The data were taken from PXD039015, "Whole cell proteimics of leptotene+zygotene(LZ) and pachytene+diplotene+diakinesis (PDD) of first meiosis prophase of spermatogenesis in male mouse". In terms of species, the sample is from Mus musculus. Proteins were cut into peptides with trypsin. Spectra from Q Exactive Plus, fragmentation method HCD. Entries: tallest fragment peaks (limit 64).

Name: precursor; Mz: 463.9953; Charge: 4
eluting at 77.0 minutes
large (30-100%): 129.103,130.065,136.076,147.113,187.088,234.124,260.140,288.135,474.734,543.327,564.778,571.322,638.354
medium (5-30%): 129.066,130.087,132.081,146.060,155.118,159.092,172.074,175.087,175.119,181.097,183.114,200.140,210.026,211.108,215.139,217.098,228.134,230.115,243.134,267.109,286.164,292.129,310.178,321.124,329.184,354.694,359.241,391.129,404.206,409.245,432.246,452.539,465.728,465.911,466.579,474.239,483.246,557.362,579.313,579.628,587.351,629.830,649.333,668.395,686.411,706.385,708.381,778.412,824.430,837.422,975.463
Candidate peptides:
1) VQVMHSSVAAHQNFGLK 0.90
Modified residues: none | Theoretical neutral mass: 1851.9414 Da | Cleavages seen: 6 of 16 | Source protein: E3 ubiquitin-protein ligase UBR2 (Ubr2, Q6WKZ8)
Assigned peaks: 129.103 (y1-H2O), 130.087 (y1-NH3), 147.113 (y1), 200.140 (a2), 211.108 (b2-NH3), 228.134 (b2), 310.178 (b3-NH3), 329.184 (y9^3+), 465.911 (y13^3+), 629.830 (y12^2+), 706.385 (y6)
Probable second peptide in the scan: NFYQEHPDLAR (3+, m/z 463.89): 175.119 (y1), 359.241 (y3), 571.322 (y5), 708.381 (y6), 837.422 (y7)